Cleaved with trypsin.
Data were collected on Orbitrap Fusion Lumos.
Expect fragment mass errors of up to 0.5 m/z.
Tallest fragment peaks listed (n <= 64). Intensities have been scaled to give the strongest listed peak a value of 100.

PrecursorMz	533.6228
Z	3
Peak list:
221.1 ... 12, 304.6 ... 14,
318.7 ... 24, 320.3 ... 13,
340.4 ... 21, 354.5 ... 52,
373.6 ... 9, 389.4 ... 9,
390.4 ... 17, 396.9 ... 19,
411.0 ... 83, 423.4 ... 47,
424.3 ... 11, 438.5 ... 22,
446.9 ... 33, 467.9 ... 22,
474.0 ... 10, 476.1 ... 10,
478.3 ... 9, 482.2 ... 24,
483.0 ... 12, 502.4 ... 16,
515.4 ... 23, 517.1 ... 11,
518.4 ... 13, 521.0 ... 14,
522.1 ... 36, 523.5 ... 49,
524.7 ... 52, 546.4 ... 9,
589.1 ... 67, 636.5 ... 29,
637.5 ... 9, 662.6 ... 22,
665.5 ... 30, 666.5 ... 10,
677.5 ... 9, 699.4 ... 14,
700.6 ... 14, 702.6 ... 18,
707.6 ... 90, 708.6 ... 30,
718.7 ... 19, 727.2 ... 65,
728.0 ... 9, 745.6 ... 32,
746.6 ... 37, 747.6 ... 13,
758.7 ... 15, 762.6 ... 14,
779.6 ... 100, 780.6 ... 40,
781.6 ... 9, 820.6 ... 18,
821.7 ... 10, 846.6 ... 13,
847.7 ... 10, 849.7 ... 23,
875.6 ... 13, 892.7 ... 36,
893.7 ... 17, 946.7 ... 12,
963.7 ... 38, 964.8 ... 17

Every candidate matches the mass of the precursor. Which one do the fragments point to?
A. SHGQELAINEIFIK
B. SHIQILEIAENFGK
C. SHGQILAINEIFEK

Option C, SHGQILAINEIFEK. Tally of matched b and y ions: 4 for A, 6 for B and 19 for C.

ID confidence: 0.99
Fragment matches:
423.4 → y3 +FEK
665.5 → y5 +EI
779.6 → y6 +N
390.4 → y6^2+
892.7 → y7 +I
446.9 → y7^2+
963.7 → y8 +A
523.5 → b5
636.5 → b6 +L
707.6 → b7 +A
354.5 → b7^2+
820.6 → b8 +I
411.0 → b8^2+
467.9 → b9^2+ +N
589.1 → b11^2+ +EI
662.6 → b12^2+ +F
727.2 → b13^2+ +E
762.6 → y6-17
875.6 → y7-17
424.3 → y3 13C
637.5 → b6 13C
666.5 → y5 13C
708.6 → b7 13C
780.6 → y6 13C
821.7 → b8 13C
893.7 → y7 13C
964.8 → y8 13C